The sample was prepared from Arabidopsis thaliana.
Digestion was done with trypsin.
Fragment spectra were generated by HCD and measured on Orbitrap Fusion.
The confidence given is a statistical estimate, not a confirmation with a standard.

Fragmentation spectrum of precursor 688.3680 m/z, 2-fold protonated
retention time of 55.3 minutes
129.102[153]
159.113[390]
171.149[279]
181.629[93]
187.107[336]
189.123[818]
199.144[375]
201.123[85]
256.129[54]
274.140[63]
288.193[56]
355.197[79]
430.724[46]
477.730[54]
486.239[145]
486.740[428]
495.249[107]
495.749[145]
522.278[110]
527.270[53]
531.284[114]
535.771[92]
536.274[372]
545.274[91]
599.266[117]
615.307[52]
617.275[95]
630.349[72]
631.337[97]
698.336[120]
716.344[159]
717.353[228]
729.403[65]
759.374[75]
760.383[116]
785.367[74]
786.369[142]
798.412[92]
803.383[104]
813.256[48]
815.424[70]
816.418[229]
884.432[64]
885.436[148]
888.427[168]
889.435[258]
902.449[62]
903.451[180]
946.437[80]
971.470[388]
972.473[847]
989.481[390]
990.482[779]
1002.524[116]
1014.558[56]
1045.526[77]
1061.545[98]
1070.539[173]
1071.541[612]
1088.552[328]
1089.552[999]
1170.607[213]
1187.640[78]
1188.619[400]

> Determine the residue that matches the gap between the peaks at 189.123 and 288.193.
The observed gap, 99.070, agrees with the residue mass of valine (V), 99.068.

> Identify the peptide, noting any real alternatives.
SVSVKEEETVVVA 99%

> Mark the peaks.
159.113 (a2) | 187.107 (b2) | 189.123 (y2) | 256.129 (b3-H2O) | 274.140 (b3) | 288.193 (y3) | 355.197 (b4-H2O) | 486.239 (b9-H2O++) | 495.249 (b9++) | 535.771 (b10-H2O++) | 536.274 (b10-NH3++) | 630.349 (b6) | 759.374 (b7) | 888.427 (b8) | 971.470 (b9-H2O) | 989.481 (b9) | 1070.539 (b10-H2O) | 1071.541 (b10-NH3) | 1088.552 (b10) | 1170.607 (b11-NH3)